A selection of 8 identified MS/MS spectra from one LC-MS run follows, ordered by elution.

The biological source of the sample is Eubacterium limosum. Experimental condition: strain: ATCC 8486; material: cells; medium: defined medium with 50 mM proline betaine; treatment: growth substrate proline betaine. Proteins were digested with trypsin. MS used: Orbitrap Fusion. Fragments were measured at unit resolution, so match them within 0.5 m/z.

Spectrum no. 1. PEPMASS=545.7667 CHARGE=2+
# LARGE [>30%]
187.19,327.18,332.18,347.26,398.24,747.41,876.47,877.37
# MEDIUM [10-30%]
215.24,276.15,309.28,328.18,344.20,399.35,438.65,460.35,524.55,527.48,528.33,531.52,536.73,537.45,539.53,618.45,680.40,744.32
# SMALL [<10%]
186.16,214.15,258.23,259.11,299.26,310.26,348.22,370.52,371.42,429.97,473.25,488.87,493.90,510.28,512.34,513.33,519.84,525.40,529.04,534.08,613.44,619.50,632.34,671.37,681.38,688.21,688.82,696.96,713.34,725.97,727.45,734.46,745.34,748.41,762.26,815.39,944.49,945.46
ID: DVEESAIAEK (near certain)
Annotated peaks: 876.47 [y8+] | 347.26 [y3+] | 187.19 [a2+] | 877.37 [y8+ 13C] | 747.41 [y7+] | 536.73 [precursor-H2O++] | 215.24 [b2+] | 618.45 [y6+] | 744.32 [b7+] | 276.15 [y2+] | 460.35 [y4+] | 344.20 [b3+] | 258.23 [y2-H2O+] | 944.49 [b9+] | 745.34 [b7+ 13C] | 815.39 [b8+] | 619.50 [y6+ 13C] | 473.25 [b4+] | 613.44 [b6-H2O+] | 945.46 [b9+ 13C] | 748.41 [y7+ 13C]

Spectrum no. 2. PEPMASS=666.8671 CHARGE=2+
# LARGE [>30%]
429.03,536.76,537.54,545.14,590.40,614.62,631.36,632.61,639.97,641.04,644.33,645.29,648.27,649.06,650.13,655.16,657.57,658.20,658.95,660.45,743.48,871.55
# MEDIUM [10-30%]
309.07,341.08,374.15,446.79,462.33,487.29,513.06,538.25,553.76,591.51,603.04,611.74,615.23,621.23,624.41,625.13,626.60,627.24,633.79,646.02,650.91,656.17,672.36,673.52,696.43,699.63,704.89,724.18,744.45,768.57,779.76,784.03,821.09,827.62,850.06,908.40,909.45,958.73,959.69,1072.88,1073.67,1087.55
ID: FLNSQAGQLGAVK (near certain)
Annotated peaks: 743.48 [y8+] | 590.40 [b5+] | 658.20 [precursor-H2O++] | 536.76 [y11++] | 871.55 [y9+] | 672.36 [y7+] | 487.29 [y5+] | 374.15 [y4+] | 744.45 [y8+ 13C] | 958.73 [y10+] | 1087.55 [b11+] | 462.33 [b4+] | 591.51 [b5+ 13C]

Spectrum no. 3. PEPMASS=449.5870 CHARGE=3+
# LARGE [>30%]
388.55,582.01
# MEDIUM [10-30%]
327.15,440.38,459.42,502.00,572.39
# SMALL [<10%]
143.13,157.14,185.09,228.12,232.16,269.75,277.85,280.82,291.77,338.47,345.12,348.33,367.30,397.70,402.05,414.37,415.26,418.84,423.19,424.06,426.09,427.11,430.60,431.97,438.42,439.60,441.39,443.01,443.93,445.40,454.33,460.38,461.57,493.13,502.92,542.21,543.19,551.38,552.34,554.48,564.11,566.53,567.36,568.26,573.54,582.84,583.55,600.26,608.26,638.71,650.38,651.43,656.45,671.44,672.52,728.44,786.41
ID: ALC[Carbamidomethyl]LITDSGLKR (near certain)
Annotated peaks: 582.01 [y10++] | 388.55 [y10+++ or y7++] | 502.00 [y9++] | 440.38 [b4-H2O+] | 327.15 [b3-H2O+] | 345.12 [b3+] | 157.14 [a2+ or y1-H2O+] | 185.09 [b2+] | 445.40 [y8++] | 441.39 [b4-H2O+ 13C]

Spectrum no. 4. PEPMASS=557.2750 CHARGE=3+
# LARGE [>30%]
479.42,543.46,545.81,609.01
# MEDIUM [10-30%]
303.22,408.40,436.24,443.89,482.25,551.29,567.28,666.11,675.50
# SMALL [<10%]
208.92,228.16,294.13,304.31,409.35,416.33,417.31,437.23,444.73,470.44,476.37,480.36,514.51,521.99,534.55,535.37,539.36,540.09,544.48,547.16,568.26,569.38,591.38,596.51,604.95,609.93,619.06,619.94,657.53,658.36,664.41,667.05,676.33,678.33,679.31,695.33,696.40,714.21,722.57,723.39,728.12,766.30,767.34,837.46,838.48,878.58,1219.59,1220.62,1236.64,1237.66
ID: EPLNMQAAHDFIGAR (near certain)
Annotated peaks: 543.46 [y10++] | 479.42 [y9++] | 609.01 [y11++] | 482.25 [y13+++] | 666.11 [y12++] | 567.28 [b5-H2O+] | 443.89 [y8++] | 303.22 [y3+] | 408.40 [y7++] | 675.50 [b12-H2O++] | 436.24 [b4-H2O+] | 551.29 [precursor-H2O+++] | 619.06 [b11-H2O++] | 534.55 [y10-H2O++] | 416.33 [y4+] | 722.57 [y13++] | 695.33 [b6-H2O+] | 678.33 [y6+] | 766.30 [b7-H2O+] | 228.16 [y2-H2O+] | 1236.64 [b11-H2O+] | 837.46 [b8-H2O+] | 679.31 [y6+ 13C] | 1237.66 [b11-H2O+ 13C] | 417.31 [y4+ 13C] | 838.48 [b8-H2O+ 13C]

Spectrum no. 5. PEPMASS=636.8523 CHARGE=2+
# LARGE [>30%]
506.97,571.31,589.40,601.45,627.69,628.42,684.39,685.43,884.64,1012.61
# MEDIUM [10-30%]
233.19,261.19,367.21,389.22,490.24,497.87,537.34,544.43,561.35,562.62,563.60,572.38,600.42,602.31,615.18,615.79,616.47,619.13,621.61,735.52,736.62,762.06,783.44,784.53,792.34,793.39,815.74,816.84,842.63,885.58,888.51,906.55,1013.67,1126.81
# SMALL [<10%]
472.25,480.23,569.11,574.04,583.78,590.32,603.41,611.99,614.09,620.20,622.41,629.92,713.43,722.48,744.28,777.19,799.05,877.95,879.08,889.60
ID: FIQTVFGIGYK (near certain)
Annotated peaks: 684.39 [y6+] | 1012.61 [y9+] | 884.64 [y8+] | 571.31 [b5-H2O+] | 506.97 [y9++] | 627.69 [precursor-H2O++] | 685.43 [y6+ 13C] | 589.40 [b5+] | 537.34 [y5+] | 233.19 [a2+] | 1013.67 [y9+ 13C] | 367.21 [y3+] | 885.58 [y8+ 13C] | 783.44 [y7+] | 389.22 [b3+] | 561.35 [a5+] | 888.51 [b8-H2O+] | 906.55 [b8+] | 490.24 [b4+] | 261.19 [b2+] | 590.32 [b5+ 13C] | 480.23 [y4+] | 472.25 [b4-H2O+]

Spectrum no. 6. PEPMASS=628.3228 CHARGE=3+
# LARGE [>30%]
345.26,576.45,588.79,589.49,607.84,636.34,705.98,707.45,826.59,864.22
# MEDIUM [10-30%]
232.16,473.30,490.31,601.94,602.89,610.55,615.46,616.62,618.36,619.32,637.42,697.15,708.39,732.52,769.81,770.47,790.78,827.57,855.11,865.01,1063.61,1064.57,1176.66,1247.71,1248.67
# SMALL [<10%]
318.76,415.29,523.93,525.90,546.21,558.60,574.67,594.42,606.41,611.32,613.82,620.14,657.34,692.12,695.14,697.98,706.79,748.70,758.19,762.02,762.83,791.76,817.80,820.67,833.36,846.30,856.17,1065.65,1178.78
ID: GVFGEELTTELAYQLGR (near certain)
Annotated peaks: 864.22 [y15++] | 826.59 [b15++] | 636.34 [y5+] | 576.45 [y10++] | 345.26 [y3+] | 705.98 [b13++] | 588.79 [b11++] | 707.45 [y6+] | 855.11 [b16++ or y15-H2O++] | 637.42 [y5+ 13C] | 473.30 [y4+] | 232.16 [y2+] | 1063.61 [b10+] | 790.78 [y14++] | 615.46 [b12-H2O++] | 1247.71 [b12+] | 1176.66 [b11+] | 1248.67 [b12+ 13C] | 1064.57 [b10+ 13C] | 708.39 [y6+ 13C] | 732.52 [b7+] | 618.36 [y5-H2O+] | 490.31 [b5+] | 769.81 [b14++] | 762.02 [y13++] | 318.76 [y5++] | 833.36 [b8+] | 525.90 [y9++]

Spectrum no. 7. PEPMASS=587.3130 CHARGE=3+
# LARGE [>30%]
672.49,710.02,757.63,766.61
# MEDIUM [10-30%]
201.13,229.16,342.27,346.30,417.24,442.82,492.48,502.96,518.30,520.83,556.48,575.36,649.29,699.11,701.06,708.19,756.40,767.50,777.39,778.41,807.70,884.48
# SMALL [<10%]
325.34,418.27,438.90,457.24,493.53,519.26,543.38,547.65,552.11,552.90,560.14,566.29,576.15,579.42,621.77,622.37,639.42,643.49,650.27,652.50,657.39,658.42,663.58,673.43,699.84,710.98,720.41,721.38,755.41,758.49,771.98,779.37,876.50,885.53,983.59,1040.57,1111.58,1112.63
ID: DLLDSLVQVGAMTAQAK (near certain)
Annotated peaks: 766.61 [y15++] | 710.02 [y14++] | 757.63 [y15-H2O++] | 672.49 [b13++] | 417.24 [y4+] | 777.39 [y8+] | 556.48 [b11++] | 518.30 [y5+] | 492.48 [b9++] | 520.83 [b10++] | 649.29 [y6+] | 699.11 [b14-H2O++] | 701.06 [y14-H2O++] | 229.16 [b2+] | 502.96 [y10++] | 346.30 [y3+] | 201.13 [a2+ or y2-NH3+] | 756.40 [b7+] | 342.27 [b3+] | 708.19 [b14++] | 807.70 [b16++] | 778.41 [y8+ 13C] | 442.82 [b8++] | 884.48 [b8+] | 720.41 [y7+] | 552.11 [y11++] | 650.27 [y6+ 13C] | 663.58 [b13-H2O++] | 657.39 [b6+] | 621.77 [b12++] | 438.90 [y9++] | 1111.58 [b11+] | 643.49 [y13-H2O++] | 652.50 [y13++] | 519.26 [y5+ 13C] | 983.59 [b9+] | 876.50 [y9+] | 1112.63 [b11+ 13C] | 543.38 [y11-H2O++] | 457.24 [b4+] | 325.34 [y6++] | 885.53 [b8+ 13C] | 418.27 [y4+ 13C] | 771.98 [b15++] | 1040.57 [b10+] | 658.42 [b6+ 13C] | 639.42 [b6-H2O+]

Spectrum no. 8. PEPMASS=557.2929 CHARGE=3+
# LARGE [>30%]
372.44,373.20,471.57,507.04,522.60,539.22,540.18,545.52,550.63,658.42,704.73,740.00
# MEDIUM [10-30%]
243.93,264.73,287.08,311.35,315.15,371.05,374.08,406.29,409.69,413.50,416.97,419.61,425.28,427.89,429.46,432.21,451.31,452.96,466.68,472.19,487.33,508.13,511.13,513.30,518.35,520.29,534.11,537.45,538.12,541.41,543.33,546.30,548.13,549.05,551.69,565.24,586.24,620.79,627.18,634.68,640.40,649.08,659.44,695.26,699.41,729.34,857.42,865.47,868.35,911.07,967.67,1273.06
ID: IDEDLLNQALETAPK (very likely)
Annotated peaks: 507.04 [b9++] | 658.42 [y6+] | 545.52 [y5+] | 471.57 [b8++] | 429.46 [y8++] | 699.41 [b6+] | 640.40 [y6-H2O+] | 729.34 [y7+] | 315.15 [y3+] | 659.44 [y6+ 13C] | 857.42 [y8+] | 586.24 [b5+]